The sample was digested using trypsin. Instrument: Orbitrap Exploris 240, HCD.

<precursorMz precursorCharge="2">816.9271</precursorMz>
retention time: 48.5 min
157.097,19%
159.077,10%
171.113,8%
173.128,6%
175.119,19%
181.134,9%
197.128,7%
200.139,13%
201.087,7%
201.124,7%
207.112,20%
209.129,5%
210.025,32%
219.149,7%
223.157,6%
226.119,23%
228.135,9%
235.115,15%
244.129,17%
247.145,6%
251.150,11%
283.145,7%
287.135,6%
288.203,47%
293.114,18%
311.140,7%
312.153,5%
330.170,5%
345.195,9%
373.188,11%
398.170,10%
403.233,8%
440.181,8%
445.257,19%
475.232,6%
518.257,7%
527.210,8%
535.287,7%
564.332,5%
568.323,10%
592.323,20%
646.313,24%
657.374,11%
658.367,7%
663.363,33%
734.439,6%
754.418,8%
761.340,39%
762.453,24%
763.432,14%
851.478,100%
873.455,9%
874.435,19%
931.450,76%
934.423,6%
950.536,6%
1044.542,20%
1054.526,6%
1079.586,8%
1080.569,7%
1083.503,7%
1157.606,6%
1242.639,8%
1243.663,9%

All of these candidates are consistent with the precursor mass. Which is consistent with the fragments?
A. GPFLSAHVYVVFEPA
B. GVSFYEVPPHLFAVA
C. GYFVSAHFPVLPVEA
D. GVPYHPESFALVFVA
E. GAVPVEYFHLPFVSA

Choose B, GVSFYEVPPHLFAVA.

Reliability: 0.99
Explained peaks:
157.097	b2+
171.113	y2-H2O+
226.119	b3-H2O+
244.129	b3+
373.188	b4-H2O+
398.170	internal SFY
440.181	internal FYE
445.257	internal PPHL
527.210	internal SFYE
592.323	internal PPHLF
657.374	y6+
663.363	internal PPHLFA
754.418	y7+
851.478	y8+
950.536	y9+
1079.586	y10+
1242.639	y11+